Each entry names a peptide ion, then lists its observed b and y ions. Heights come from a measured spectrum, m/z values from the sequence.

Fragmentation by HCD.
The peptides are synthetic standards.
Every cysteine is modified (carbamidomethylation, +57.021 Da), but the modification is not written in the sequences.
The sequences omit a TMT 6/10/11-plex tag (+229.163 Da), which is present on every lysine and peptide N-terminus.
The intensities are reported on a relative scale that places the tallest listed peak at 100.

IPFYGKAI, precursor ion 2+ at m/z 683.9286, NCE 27
	1024.603 53.0% y7
	927.550 1.0% y6
	780.482 3.0% y5
	750.439 2.0% b4
	618.381 7.0% b7^2+
	617.418 4.0% y4
	587.375 1.0% b3
	582.863 4.0% b6^2+
	512.805 13.0% y7^2+
	343.254 100.0% b1

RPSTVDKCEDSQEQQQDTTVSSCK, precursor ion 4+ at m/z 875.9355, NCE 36
	1254.620 6.0% y9
	1245.600 5.0% b17^2+
	1126.561 17.0% y8
	1124.057 14.0% b15^2+
	1060.028 15.0% b14^2+
	1011.534 13.0% y7
	995.999 21.0% b13^2+
	931.478 11.0% b12^2+
	910.487 25.0% y6
	885.499 9.0% b6
	864.418 13.0% b18^3+
	830.736 47.0% b17^3+
	823.932 30.0% b10^2+
	809.439 32.0% y5
	792.394 18.0% b16^3+
	749.707 11.0% b15^3+
	710.370 100.0% y4
	707.021 10.0% b14^3+
	664.335 10.0% b13^3+
	623.338 33.0% y3
	621.321 3.0% b12^3+
	549.624 11.0% b10^3+
	536.306 20.0% y2
	443.253 13.0% b6^2+
	386.271 10.0% b1
	376.276 15.0% y1
	268.657 4.0% y2^2+

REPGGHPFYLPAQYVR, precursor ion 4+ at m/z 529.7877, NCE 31
	1156.615 1.0% y9
	1009.547 12.0% y8
	863.469 5.0% b6
	846.483 9.0% y7
	776.417 1.0% b12^2+
	733.399 100.0% y6
	726.410 2.0% b5
	692.372 22.0% b10^2+
	636.346 62.0% y5
	635.830 65.0% b9^2+
	627.338 2.0% y10^2+
	565.309 15.0% y4
	554.298 49.0% b8^2+
	515.314 2.0% b2
	480.764 6.0% b7^2+
	461.917 2.0% b10^3+
	437.251 6.0% y3
	432.238 62.0% b6^2+
	424.223 21.0% b9^3+
	423.745 3.0% y7^2+
	369.868 23.0% b8^3+
	367.203 32.0% y6^2+
	363.708 2.0% b5^2+
	320.845 2.0% b7^3+
	288.494 2.0% b6^3+
	274.187 2.0% y2
	258.161 2.0% b2^2+
	175.119 6.0% y1

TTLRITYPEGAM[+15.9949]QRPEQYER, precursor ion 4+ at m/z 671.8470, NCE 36
	821.379 92.3% y6
	803.868 23.1% y13^2+
	794.409 7.7% b18^3+
	724.326 15.4% y5
	716.904 38.5% b11^2+
	697.368 7.7% b16^3+
	690.820 7.7% y11^2+
	681.385 38.5% b10^2+
	652.874 30.8% b9^2+
	595.283 23.1% y4
	553.273 15.4% y8^2+
	545.350 15.4% b3
	539.827 30.8% b7^2+
	458.295 23.1% b6^2+
	432.266 15.4% b2
	411.193 15.4% y6^2+
	351.229 38.5% b4^2+
	331.218 7.7% b1
	175.119 100.0% y1

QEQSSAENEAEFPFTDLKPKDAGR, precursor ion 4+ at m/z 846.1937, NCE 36
	1432.639 7.0% b11
	1303.596 5.0% b10
	1261.668 2.0% y18^2+
	1232.559 9.0% b9
	1229.773 2.0% y7
	1197.147 5.0% y17^2+
	1140.125 6.0% y16^2+
	1103.517 11.0% b8
	1075.604 25.0% y15^2+
	1069.885 2.0% b23^3+
	1040.086 26.0% y14^2+
	989.474 36.0% b7
	975.564 35.0% y13^2+
	902.030 100.0% y12^2+
	872.515 13.0% y6
	860.431 31.0% b6
	853.504 10.0% y11^2+
	841.448 4.0% y18^3+
	798.434 4.0% y17^3+
	789.394 25.0% b5
	779.969 8.0% y10^2+
	760.419 2.0% y16^3+
	729.446 4.0% y9^2+
	717.405 4.0% y15^3+
	702.362 16.0% b4
	693.726 2.0% y14^3+
	671.932 30.0% y8^2+
	650.712 13.0% y13^3+
	615.330 16.0% b3
	601.689 28.0% y12^3+
	569.338 1.0% y11^3+
	487.271 10.0% b2
	448.291 11.0% y8^3+
	436.761 3.0% y6^2+
	358.229 6.0% b1
	303.178 34.0% y3
	232.140 1.0% y2
	175.119 15.0% y1
	120.081 16.0% immonium F

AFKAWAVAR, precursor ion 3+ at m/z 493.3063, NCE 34
	673.378 5.0% y6
	652.400 46.0% b8^2+
	616.881 70.0% b7^2+
	602.341 7.0% y5
	589.356 23.0% y8^2+
	567.347 100.0% b6^2+
	531.829 39.0% b5^2+
	515.822 8.0% y7^2+
	448.276 2.0% b2
	438.789 22.0% b4^2+
	416.262 7.0% y4
	403.270 11.0% b3^2+
	345.224 3.0% y3
	301.207 11.0% b1
	246.156 4.0% y2
	175.119 68.0% y1

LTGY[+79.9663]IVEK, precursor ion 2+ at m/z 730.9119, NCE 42
	1118.570 14.0% y7
	1085.548 11.0% b7
	1017.522 12.0% y6
	960.500 5.0% y5
	956.506 15.0% b6
	857.437 21.0% b5
	744.353 46.0% b4
	717.471 22.0% y4
	604.387 47.0% y3
	505.318 60.0% y2
	501.323 32.0% b3
	444.302 37.0% b2
	376.276 100.0% y1
	343.254 91.0% b1

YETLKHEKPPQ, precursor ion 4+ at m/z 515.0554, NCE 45
	827.482 1.0% y5
	736.408 8.0% b4
	698.440 5.0% y4
	680.387 12.0% b7^2+
	623.324 25.0% b3
	615.866 16.0% b6^2+
	573.013 7.0% b8^3+
	547.337 100.0% b5^2+
	522.276 22.0% b2
	453.927 5.0% b7^3+
	410.913 4.0% b6^3+
	393.234 13.0% b1
	341.182 56.0% y3
	244.129 94.0% y2
	147.076 19.0% y1